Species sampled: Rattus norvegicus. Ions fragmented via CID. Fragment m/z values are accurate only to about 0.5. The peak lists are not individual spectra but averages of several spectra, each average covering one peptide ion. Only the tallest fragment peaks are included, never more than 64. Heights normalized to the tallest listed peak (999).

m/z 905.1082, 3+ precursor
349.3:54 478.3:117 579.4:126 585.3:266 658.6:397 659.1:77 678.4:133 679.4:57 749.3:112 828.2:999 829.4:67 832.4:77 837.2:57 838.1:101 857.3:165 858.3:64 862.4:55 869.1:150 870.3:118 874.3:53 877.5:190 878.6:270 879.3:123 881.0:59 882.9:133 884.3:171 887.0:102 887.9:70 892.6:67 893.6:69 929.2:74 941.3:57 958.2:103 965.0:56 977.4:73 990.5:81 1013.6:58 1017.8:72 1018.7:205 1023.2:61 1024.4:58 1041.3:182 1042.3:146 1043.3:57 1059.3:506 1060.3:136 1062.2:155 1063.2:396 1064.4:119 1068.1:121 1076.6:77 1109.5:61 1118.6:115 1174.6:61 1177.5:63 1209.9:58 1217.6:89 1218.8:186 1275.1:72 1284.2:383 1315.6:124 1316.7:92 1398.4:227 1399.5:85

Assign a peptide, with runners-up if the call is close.
VYMDYNATTPLEPEVIQAVTEAMK
Estimated confidence: almost certain, 99%

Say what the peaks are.
  349.3 y3
  478.3 y4
  579.4 y5
  658.6 y12++
  678.4 y6
  679.4 y6 M+1
  749.3 y7
  828.2 y15++
  857.3 b7
  858.3 b7 M+1
  862.4 b15++
  877.5 y8
  878.6 y16++
  929.2 y17++
  941.3 b8-NH3
  958.2 b8
  990.5 y9
  1018.7 b18++
  1041.3 b9-H2O
  1042.3 b9-H2O M+1
  1059.3 b9 or b19-H2O++
  1068.1 b19++
  1109.5 b20-H2O++
  1118.6 b20++
  1218.8 b22++ or y11
  1275.1 b23-H2O++
  1284.2 b23++
  1315.6 y12
  1316.7 y12 M+1

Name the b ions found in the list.
b7, b8, b15, b18, b19, b20 and b23.

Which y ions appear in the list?
y3, y4, y5, y6, y7, y8, y9, y12, y15, y16 and y17.